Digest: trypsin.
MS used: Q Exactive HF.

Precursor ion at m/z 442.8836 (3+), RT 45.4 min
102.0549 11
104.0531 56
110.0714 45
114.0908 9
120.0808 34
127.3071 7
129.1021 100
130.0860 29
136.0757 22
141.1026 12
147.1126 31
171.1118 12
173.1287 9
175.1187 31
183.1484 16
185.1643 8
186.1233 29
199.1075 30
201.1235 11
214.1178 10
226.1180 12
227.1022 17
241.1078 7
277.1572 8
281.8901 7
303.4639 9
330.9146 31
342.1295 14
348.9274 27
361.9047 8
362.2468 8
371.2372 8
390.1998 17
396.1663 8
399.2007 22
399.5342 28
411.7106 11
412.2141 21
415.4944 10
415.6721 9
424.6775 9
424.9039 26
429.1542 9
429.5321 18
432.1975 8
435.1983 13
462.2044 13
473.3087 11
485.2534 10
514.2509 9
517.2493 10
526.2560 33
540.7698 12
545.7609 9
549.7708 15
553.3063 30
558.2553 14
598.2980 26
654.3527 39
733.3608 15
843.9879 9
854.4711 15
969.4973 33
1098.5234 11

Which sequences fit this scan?
MPEDSLTSYKR
Chance of being right: 0.99
Alternative assignments: none in contention

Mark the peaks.
y1: 175.1187
y4: 553.3063
y4 2+: 277.1572
y5: 654.3527
y7: 854.4711
y8: 969.4973
y8 2+: 485.2534
y9: 1098.5234
y9 2+: 549.7708
y10 2+: 598.2980
y10 3+: 399.2007
y9-H2O 2+: 540.7698
int PED: 342.1295
imm(E): 102.0549
imm(M): 104.0531
imm(Y): 136.0757
y10 3+ isotope: 399.5342